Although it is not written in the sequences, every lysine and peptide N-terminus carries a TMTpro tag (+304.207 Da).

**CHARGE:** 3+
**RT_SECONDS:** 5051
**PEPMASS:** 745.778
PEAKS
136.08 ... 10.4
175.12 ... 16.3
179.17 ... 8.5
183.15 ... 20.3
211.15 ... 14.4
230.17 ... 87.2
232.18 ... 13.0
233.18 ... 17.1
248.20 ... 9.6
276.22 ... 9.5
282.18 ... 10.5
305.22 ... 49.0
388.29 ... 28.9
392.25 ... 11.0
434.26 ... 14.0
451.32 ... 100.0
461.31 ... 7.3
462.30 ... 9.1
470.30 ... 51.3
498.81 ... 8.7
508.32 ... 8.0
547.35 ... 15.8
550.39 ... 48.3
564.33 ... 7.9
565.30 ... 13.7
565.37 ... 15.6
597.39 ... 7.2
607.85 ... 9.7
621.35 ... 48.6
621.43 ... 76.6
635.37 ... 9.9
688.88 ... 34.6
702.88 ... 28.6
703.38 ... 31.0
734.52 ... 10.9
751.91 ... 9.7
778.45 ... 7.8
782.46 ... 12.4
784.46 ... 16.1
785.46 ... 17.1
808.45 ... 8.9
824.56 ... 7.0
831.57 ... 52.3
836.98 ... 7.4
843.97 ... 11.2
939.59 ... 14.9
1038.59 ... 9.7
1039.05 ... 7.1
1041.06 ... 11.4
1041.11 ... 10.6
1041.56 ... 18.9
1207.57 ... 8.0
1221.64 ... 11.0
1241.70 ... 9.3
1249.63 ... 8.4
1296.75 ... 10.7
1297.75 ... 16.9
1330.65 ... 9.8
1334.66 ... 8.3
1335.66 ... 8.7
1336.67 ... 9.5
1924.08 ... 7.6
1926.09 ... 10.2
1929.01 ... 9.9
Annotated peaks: {"y1": 451.32, "y2": 550.39, "y3": 621.43, "y4": 734.52, "y5": 831.57, "y9": 1296.75, "b1": 392.25, "b2": 824.56, "b3": 939.59, "b3++": 470.30, "b4++": 498.81, "b5++": 564.33, "b6": 1241.70, "b6++": 621.35, "b7++": 702.88, "internal PI-CO": 183.15, "internal PI": 211.15, "internal PIA": 282.18, "imm Y": 136.08, "intact tag": 305.22, "b7++ iso1": 703.38, "y9 iso1": 1297.75}
Rank 1: SKDGMNYPIAVK
Confidence: near certain
Mods: only the fixed ones
Formula: C82[13C]21H170N18[15N]6O27S
Monoisotopic mass: 2234.2915 Da
Explained intensity: 53%
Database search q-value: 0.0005
Observed mass: 2234.312 Da
Order taken from the database: none

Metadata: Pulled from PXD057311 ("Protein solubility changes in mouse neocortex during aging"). Material from Mus musculus was analysed. Experimental condition: run type: fraction series; material: neocortex; fraction: basic pH fraction 20. Proteolysis was carried out with trypsin. Instrument: Orbitrap Exploris 480, HCD.